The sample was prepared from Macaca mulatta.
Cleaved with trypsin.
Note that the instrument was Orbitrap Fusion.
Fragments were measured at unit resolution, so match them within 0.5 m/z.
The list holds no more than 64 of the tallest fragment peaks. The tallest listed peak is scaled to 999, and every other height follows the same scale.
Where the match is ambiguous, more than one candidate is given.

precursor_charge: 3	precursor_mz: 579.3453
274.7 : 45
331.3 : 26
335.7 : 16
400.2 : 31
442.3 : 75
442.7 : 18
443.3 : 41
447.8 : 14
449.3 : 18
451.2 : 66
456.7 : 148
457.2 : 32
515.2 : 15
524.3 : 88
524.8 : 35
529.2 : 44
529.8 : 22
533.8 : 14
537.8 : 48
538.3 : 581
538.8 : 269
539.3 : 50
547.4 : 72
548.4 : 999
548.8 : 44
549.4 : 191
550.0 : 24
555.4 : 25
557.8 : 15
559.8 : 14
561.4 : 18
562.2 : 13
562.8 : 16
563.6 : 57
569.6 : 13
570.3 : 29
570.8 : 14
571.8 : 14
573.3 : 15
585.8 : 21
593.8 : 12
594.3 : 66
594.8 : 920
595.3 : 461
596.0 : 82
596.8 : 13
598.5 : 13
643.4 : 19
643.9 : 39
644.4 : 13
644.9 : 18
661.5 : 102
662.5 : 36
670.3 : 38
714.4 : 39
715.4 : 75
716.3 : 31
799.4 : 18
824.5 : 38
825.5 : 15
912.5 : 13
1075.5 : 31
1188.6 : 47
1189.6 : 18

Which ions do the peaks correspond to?
451.2 → y1 +K(tmtpro)
548.4 → y2 +P
274.7 → y2^2
661.5 → y3 +L
331.3 → y3^2
824.5 → y4 +Y
442.3 → b1 +(tmtpro)-H
555.4 → b2 +I
670.3 → b3 +D
799.4 → b4 +E
400.2 → b4^2
912.5 → b5 +L
456.7 → b5^2
1075.5 → b6 +Y
538.3 → b6^2
1188.6 → b7 +L
594.8 → b7^2
524.8 → y6-H2O^2
529.2 → b6-H2O^2
585.8 → b7-H2O^2
662.5 → y3+i
825.5 → y4+i
1189.6 → b7+i

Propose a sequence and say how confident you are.
1) (tmtpro)-HIDELYLPK(tmtpro) (99%)

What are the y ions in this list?
y1, y2, y3 and y4.